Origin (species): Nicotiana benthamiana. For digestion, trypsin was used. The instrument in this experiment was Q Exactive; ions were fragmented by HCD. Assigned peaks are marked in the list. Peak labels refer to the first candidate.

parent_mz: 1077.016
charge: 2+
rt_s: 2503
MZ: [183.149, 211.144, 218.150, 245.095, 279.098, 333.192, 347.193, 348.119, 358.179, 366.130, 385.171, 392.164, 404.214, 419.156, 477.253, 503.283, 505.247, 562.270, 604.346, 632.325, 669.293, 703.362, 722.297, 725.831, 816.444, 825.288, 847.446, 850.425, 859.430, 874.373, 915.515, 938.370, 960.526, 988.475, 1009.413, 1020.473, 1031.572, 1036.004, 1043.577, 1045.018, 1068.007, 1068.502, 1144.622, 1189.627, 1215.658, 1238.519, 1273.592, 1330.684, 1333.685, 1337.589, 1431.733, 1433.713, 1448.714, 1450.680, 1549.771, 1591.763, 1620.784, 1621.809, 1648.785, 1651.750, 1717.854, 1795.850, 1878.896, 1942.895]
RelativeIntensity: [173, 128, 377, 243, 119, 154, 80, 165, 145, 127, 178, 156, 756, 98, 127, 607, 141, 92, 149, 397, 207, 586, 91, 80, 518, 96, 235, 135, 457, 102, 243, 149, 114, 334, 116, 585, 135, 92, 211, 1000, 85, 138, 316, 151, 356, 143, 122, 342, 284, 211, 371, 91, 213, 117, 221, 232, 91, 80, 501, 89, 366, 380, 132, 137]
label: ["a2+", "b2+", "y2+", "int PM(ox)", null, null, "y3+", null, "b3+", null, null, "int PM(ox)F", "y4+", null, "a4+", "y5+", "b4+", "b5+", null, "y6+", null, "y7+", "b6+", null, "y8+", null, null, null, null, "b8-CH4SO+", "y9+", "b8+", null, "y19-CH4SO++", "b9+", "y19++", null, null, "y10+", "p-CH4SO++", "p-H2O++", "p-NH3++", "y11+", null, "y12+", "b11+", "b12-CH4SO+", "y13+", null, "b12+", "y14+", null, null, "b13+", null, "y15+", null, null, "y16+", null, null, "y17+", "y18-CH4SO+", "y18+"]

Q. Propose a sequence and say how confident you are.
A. LPM(ox)FGC(cam)TDATQVLAEVGEAK
Posterior probability: 0.99
Likely co-fragmented peptide: YDSAPATDGSGTALGWTVAWK/2 at m/z 1077.51, with b2+ 279.10, y2+ 333.19, b3+ 366.13, y5+ 604.35, y7+ 847.45, y8+ 960.53, y9+ 1031.57, y13+ 1333.69, y14+ 1448.71, y15+ 1549.77, y17+ 1717.85